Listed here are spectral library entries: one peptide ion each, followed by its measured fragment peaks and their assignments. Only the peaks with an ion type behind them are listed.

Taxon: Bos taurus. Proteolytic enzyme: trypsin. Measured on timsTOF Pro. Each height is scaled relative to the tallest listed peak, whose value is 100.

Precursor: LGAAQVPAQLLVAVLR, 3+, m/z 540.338
BEGIN PEAKS
285.192  10 a4
297.157  14 int(PAQ)
313.183  7 b4
413.248  5 a5
441.244  5 b5
458.309  47 y4
523.325  6 int(PAQLL)
557.377  100 y5
670.463  59 y6
708.403  18 b8
783.541  18 y7
836.457  50 b9
949.547  36 b10
982.628  7 y9
END PEAKS
Confidence in the match: confident

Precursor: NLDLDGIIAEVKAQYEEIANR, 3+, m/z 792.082
BEGIN PEAKS
343.161  10 b3
456.243  5 b4
571.273  2 b5
628.292  2 b6
724.355  2 b7-NH3
731.368  2 y6
741.377  7 b7
894.436  5 y7
902.484  11 y16 2+
959.997  17 y17 2+
1022.490  8 y8
1221.620  5 y10
1320.688  7 y11
1449.742  8 y12
1520.781  21 y13
1633.855  38 y14
1746.933  6 y15
1918.987  33 y17
2014.053  2 y18-H2O
2032.077  32 y18
2147.094  100 y19
2260.178  6 y20
2374.228  24 precursor
END PEAKS
Confidence in the match: confident